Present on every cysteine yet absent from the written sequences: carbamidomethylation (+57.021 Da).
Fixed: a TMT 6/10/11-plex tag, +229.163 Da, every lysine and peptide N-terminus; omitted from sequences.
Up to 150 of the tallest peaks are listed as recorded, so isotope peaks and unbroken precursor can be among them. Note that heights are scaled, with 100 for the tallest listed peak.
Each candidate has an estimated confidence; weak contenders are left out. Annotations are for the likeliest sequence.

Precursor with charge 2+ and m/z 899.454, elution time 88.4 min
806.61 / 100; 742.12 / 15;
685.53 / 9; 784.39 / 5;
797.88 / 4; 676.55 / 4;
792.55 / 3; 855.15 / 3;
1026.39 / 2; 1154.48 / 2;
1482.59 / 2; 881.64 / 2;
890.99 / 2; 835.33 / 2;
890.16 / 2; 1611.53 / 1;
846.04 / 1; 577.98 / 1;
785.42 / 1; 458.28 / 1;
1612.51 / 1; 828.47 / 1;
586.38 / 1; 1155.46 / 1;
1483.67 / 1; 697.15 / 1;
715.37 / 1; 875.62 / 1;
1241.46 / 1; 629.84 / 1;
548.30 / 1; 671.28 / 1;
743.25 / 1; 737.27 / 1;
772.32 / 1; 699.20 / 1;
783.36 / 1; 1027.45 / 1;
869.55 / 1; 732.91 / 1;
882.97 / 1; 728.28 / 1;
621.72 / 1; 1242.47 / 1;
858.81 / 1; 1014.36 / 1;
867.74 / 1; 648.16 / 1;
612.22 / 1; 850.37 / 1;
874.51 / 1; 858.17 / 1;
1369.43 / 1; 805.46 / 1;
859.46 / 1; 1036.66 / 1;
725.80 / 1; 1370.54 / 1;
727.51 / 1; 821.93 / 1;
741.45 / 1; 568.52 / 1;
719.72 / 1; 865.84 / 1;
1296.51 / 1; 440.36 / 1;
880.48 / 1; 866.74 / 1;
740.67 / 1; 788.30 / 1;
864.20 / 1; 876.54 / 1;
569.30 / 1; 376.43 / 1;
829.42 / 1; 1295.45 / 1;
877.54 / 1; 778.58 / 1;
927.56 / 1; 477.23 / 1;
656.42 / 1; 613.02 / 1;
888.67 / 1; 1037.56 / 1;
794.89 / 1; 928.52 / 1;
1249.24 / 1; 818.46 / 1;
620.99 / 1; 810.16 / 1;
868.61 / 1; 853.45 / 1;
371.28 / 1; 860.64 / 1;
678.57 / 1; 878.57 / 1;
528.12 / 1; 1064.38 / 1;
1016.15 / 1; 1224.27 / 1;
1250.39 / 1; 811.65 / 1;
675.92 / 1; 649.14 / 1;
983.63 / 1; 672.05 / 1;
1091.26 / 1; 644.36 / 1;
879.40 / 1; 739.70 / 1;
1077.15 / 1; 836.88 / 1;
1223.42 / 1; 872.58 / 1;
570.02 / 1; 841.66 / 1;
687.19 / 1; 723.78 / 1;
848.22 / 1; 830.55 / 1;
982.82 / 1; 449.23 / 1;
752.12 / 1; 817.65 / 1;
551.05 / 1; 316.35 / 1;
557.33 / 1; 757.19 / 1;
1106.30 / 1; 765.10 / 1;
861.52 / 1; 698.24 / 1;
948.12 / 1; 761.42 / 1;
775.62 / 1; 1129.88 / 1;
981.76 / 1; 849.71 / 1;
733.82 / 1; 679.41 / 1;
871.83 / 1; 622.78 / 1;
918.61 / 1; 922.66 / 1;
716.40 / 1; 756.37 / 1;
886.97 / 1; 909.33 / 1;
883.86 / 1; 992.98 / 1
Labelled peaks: b5 at 784.39; b7 +LE at 1026.39; b11^2 at 742.12; b12^2 +E at 806.61; b13^2 +P at 855.15; b10^2 or b4 at 685.53; b5+i at 785.42; b7+i at 1027.45
Interpretation: SCAHVLEQSQLEPA
Confidence: 0.99
PTMs: only the fixed ones; Bond coverage: 5 of 13; Protein match: ADAMTS-like protein 4 (Adamtsl4, Q80T21); Location: 1023-1036; Organism: Mus musculus

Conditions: Source species: Mus musculus. Experimental condition: strain: C2C12; material: myoblast cells; treatment: APEX-galectin-1 proximity labeling; extract: streptavidin enrichment of biotinylated proteins. The digest was prepared with trypsin. MS/MS on Orbitrap Fusion, fragmentation by CID. Expect fragment mass errors of up to 0.5 m/z.